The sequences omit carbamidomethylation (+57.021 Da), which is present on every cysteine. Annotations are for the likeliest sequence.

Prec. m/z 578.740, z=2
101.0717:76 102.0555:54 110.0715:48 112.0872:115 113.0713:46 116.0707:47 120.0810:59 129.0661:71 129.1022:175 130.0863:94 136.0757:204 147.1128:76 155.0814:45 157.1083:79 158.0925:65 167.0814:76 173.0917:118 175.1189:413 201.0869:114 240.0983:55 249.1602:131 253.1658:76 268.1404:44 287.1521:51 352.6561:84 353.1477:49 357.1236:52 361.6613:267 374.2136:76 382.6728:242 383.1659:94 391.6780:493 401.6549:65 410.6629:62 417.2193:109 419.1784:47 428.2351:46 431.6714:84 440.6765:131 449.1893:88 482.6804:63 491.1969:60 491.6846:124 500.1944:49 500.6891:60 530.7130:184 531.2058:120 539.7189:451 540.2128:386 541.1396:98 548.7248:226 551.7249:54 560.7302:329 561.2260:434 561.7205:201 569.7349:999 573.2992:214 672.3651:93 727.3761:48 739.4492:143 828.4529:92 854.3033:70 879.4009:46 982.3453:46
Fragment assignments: 101.0717 -> a1; 102.0555 -> imm. E; 112.0872 -> imm. R-NH3; 157.1083 -> y1-H2O; 158.0925 -> y1-NH3; 175.1189 -> y1; 374.2136 -> y3; 440.6765 -> y7-NH3++; 449.1893 -> y7++; 541.1396 -> b4; 569.7349 -> p-H2O++; 727.3761 -> y6-NH3; 854.3033 -> b7
Potential peptides:
#1 QMDQLEAQR, carrying a calcium ion in place of two protons (+37.947 Da) at an undetermined site, 0.50

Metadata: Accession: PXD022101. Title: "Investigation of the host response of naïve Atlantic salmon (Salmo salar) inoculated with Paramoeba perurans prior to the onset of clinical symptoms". Taxonomy: Salmo salar. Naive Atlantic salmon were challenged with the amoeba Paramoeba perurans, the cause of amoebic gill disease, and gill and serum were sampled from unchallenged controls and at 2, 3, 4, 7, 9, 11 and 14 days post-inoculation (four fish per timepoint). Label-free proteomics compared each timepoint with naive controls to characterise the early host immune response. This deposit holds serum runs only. Serum diluted in Tris/SDS buffer, reduced with DTT, FASP clean-up, iodoacetamide alkylation, trypsin digestion, C18 StageTip desalting; 60 min C18 nanoLC gradient, Q Exactive data-dependent top-12 HCD, label-free. Conditions of this sample: material: blood serum. Enzyme used for proteolysis: trypsin. The spectra come from Q Exactive, and fragmentation was by HCD.